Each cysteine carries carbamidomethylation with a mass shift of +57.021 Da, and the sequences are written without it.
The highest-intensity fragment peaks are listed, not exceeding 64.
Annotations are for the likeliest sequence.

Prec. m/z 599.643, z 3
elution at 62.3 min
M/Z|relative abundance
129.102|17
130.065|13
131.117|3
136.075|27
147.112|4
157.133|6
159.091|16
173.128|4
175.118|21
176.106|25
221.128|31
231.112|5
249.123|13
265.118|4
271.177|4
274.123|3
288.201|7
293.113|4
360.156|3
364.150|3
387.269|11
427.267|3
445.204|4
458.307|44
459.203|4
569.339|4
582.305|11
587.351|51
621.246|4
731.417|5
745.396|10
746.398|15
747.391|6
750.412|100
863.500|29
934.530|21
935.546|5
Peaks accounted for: y6 (750.412) | y5 (587.351) | y4 (458.307) | a2 (221.128) | y7 (863.500) | imm. Y (136.075) | y1 (175.118) | y8 (934.530) | b2 (249.123) | y3 (387.269) | y2 (288.201) | b2-H2O (231.112) | int. YE-CO (265.118) | b5 (621.246) | int. YE (293.113) | y2-NH3 (271.177) | b7-NH3^2+ (459.203) | y5-H2O (569.339) | int. K(gg)AI (427.267) | b3-H2O (360.156) | int. YEA (364.150)
Possible sequences: {"FTEDQK(gg)AIYEAVLR": 0.99}
Calculated monoisotopic mass: 1795.9105 Da
Explained intensity: 73%
Backbone bonds with an ion: 10 of 13
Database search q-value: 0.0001
Protein's organism: Mus musculus
Order not shown by the fragments: F1-T2, E3-Q5

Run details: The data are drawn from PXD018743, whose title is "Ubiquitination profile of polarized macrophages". The sample comes from Mus musculus. Recorded for this sample: material: macrophages; treatment: vehicle (PBS); extract: K-ε-GG ubiquitin remnant peptide enrichment. Protease for the digest: trypsin. Peptides were fragmented with HCD and the spectra were recorded on Q Exactive.